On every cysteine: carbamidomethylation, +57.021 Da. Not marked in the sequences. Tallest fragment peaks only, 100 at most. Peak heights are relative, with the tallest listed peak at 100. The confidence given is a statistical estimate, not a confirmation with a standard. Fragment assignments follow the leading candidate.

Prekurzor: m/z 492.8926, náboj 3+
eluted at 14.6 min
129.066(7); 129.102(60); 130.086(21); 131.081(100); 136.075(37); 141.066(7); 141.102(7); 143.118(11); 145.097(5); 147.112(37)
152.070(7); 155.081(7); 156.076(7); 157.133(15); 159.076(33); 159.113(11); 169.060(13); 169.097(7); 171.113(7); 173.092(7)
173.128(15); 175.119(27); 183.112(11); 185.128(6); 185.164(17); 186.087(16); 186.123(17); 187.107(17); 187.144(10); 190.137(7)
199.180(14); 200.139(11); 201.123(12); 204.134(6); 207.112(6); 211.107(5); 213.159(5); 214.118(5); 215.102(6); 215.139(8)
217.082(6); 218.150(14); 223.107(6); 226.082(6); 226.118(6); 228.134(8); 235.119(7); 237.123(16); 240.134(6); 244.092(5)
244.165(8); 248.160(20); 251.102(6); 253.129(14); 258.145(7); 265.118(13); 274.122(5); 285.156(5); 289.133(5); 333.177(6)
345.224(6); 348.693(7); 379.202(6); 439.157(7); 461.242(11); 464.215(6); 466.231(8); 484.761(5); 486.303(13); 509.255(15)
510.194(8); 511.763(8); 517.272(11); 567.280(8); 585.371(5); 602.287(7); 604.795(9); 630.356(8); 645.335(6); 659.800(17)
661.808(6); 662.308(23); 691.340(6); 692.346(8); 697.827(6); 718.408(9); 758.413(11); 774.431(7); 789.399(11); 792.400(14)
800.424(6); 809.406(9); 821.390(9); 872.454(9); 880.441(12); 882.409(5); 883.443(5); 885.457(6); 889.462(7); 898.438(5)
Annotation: 129.102 [y1-H2O], 130.086 [y1-NH3], 131.081 [a2], 141.066 [b2-H2O], 147.112 [y1], 159.076 [b2], 244.092 [internal ADG], 248.160 [y2], 379.202 [y3], 439.157 [internal DGEH], 466.231 [y4], 509.255 [y9++], 567.280 [y5], 602.287 [y11++], 659.800 [y12++], 809.406 [y7], 880.441 [y8]
Peptide: SADGEHAELTSMTK (0.99)
PTMs: none
Formula: C59H97N17O25S
Share of listed intensity explained: 32%
Bond coverage: 10 of 13
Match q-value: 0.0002
Observed mass: 1475.656 Da
Order not shown by the fragments: S1-A2, G4-E5, E8-L9

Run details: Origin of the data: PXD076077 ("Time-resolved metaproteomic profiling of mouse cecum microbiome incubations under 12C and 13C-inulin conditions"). Protein cleavage by trypsin. Fragment spectra were generated by HCD and measured on Orbitrap Fusion.